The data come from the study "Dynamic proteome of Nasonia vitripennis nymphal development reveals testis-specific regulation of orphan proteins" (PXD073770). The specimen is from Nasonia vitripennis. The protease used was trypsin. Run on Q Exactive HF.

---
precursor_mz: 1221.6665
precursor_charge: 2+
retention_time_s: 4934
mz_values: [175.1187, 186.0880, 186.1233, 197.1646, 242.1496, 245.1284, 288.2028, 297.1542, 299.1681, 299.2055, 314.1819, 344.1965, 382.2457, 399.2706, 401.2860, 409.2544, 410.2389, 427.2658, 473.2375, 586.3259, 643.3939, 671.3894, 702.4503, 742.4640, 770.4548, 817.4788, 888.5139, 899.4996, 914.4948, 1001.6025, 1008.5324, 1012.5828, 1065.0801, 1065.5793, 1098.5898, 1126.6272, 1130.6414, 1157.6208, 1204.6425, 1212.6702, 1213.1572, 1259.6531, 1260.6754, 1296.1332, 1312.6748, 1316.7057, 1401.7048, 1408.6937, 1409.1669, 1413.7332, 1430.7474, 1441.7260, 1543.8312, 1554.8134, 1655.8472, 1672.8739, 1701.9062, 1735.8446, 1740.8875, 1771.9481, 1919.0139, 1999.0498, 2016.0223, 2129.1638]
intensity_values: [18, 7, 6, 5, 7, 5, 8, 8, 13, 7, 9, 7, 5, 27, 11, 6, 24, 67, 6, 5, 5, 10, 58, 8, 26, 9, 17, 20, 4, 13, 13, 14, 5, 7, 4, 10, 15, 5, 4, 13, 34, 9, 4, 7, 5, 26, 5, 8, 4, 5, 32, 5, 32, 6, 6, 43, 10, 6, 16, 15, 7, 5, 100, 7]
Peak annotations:
- y_1, 175.1187
- y_2, 288.2028
- y_3, 401.2860
- y_6, 702.4503
- y_7, 817.4788
- y_8, 888.5139
- y_9, 1001.6025
- y_10, 1130.6414
- y_12, 1316.7057
- y_13, 1430.7474
- y_14, 1543.8312
- y_15, 1672.8739
- y_16, 1771.9481
- y_17, 1919.0139
- y_18^2+, 1008.5324
- y_19, 2129.1638
- y_19^2+, 1065.0801
- y_21^2+, 1157.6208
- b_2, 186.1233
- b_3, 314.1819
- b_4, 427.2658
- b_6, 671.3894
- b_7, 770.4548
- b_8, 899.4996
- b_9, 1012.5828
- b_10, 1126.6272
- b_12, 1312.6748
- b_13, 1441.7260
- b_14, 1554.8134
- b_16, 1740.8875
- y_13-17, 1413.7332
- y_15-17, 1655.8472
- y_18-17, 1999.0498
- b_3-17, 297.1542
- b_4-18, 409.2544
- b_4-17, 410.2389
- a_4, 399.2706
- a_6, 643.3939
- a_7, 742.4640
- precursor-18^2+, 1212.6702
- precursor-17^2+, 1213.1572
- GQ internal, 186.0880
- QL internal, 242.1496
- PF internal, 245.1284
- PFV internal, 344.1965
- PFVE internal, 473.2375
- PFVEL internal, 586.3259
- y_19^2+ M+1, 1065.5793
Best hit: KGQLPFVELNGEEIADSTIILR (0.99)
Neutral mass: 2441.318 Da